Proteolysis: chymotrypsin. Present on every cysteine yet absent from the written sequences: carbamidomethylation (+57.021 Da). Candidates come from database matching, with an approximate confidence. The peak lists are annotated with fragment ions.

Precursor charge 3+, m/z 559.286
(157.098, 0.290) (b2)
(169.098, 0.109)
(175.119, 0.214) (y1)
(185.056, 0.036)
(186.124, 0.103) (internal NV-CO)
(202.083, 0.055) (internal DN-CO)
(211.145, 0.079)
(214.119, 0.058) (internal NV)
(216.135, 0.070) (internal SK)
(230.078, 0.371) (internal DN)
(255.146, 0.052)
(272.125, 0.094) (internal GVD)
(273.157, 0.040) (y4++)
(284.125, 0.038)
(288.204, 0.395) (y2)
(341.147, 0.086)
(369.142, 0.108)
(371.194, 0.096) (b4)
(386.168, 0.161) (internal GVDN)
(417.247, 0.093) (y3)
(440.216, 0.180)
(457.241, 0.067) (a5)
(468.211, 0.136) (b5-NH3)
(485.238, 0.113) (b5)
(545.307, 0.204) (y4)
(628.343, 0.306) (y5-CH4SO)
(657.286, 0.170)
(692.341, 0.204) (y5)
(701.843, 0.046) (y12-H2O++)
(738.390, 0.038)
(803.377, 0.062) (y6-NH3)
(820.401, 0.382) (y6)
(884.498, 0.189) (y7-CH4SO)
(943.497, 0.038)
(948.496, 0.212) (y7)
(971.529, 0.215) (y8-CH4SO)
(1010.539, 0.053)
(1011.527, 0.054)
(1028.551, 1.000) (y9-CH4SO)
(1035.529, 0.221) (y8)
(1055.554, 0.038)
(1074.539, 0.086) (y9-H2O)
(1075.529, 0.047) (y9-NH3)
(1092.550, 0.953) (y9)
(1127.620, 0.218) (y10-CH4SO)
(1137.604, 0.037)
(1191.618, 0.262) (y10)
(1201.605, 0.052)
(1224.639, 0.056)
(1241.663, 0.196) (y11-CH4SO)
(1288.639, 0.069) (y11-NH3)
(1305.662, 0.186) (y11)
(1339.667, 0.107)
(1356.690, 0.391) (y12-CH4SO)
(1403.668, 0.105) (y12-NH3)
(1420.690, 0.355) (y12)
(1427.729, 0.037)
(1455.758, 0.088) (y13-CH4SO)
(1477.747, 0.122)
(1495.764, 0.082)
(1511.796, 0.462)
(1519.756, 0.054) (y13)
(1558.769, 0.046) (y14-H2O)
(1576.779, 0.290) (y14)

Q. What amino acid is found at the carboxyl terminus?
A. It is arginine (R).

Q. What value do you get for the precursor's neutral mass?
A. In daltons, 1674.836, from (m/z − 1.00728) × 3.

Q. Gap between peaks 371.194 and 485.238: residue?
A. The match is asparagine (N): gap 114.044, residue mass 114.043.

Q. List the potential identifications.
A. VGVDNVGSKQM[+15.9949]QEIR
Estimated confidence: high, 99%

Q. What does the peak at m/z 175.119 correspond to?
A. At m/z 175.119 the ion is y1, which denotes the last residue (R), charge 1+.

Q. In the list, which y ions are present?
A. y1, y2, y3, y4, y5, y6, y7, y8, y9, y10, y11, y12, y13 and y14.

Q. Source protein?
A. Large ribosomal subunit protein uL10 (rplp-0, Q93572), residues 30 to 44.